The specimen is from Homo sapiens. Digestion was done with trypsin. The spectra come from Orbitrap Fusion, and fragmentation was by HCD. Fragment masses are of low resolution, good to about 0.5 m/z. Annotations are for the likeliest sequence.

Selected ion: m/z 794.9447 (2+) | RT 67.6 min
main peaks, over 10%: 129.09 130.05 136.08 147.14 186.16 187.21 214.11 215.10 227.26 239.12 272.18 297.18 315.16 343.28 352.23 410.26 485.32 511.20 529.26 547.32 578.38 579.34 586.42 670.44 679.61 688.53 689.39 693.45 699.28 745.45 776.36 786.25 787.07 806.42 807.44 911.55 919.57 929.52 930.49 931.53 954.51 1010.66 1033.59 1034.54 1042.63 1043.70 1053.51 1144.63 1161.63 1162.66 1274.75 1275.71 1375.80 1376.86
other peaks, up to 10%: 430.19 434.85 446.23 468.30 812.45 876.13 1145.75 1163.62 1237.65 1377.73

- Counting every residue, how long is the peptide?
  A total of 13 residues.

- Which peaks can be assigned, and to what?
  147.14 is y1, 578.38 is y4, 693.45 is y5, 806.42 is y6, 919.57 is y7, 1033.59 is y8, 1161.63 is y9, 1274.75 is y10, 1375.80 is y11, 688.53 is y11++, 214.11 is b2, 315.16 is b3, 670.44 is b6, 129.09 is y1-H2O, 1144.63 is y9-NH3, 297.18 is b3-H2O, 410.26 is b4-H2O, 186.16 is a2, 786.25 is prec-H2O++, 807.44 is y6 13C, 1034.54 is y8 13C, 1145.75 is y9-NH3 13C, 1162.66 is y9 13C, 1275.71 is y10 13C, 1376.86 is y11 13C

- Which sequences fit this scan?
  * NVTLQNIIDRFQK	confident